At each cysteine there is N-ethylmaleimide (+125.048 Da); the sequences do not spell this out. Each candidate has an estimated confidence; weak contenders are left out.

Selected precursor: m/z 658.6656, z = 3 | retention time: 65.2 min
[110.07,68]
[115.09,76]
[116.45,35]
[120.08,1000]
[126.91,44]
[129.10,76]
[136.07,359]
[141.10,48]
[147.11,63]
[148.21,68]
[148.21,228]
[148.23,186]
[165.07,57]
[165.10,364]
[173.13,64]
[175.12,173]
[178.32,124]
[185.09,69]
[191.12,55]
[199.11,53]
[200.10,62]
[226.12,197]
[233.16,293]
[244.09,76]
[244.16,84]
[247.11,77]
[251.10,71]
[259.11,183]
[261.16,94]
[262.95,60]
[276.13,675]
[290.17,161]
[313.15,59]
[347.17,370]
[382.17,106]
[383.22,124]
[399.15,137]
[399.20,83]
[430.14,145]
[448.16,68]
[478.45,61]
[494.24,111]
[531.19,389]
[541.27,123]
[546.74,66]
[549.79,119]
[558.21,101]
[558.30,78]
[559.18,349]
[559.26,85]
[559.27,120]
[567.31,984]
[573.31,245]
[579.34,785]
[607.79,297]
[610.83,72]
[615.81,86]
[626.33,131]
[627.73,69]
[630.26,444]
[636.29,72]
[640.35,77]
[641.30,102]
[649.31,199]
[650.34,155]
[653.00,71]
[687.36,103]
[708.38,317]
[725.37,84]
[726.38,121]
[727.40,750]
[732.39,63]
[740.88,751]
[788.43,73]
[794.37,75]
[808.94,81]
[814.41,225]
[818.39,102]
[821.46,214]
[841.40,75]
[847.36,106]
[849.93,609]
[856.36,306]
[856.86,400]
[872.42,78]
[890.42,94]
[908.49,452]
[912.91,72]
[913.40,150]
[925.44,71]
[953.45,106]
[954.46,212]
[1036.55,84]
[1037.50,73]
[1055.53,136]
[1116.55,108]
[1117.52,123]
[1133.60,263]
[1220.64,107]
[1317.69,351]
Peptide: FQAFYPSPQSLEPVAHR - high, 99%
Modifications: none
Bond coverage: 13 of 16
Precursor neutral mass: 1972.975 Da
Interpreted peaks: immonium H 110.07; immonium F 120.08; immonium Y 136.07; y1 175.12; int PS 185.09; int QA 200.10; int PQ 226.12; b2-NH3 259.11; b2 276.13; y5++ 290.17; b3 347.17; int AFY 382.17; y3 383.22; b4 494.24; y10-H2O++ 558.30; y10++ 567.31; y5 579.34; y11++ 610.83; y12-H2O++ 650.34; p-NH3+++ 653.00; y6 708.38; y13++ 740.88; y14++ 814.41; y7 821.46; b7 841.40; y15++ 849.93; y8 908.49; y9 1036.55; y10 1133.60; y11 1220.64; y12 1317.69

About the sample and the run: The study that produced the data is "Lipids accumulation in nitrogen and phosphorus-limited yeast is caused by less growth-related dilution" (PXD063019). The study covers Yarrowia lipolytica and Rhodotorula toruloides. Sample conditions: strain: IFO0880; material: cells; method: label-free data-dependent acquisition, Orbitrap Fusion Lumos. Proteolysis: trypsin. Precursor fragmentation: HCD.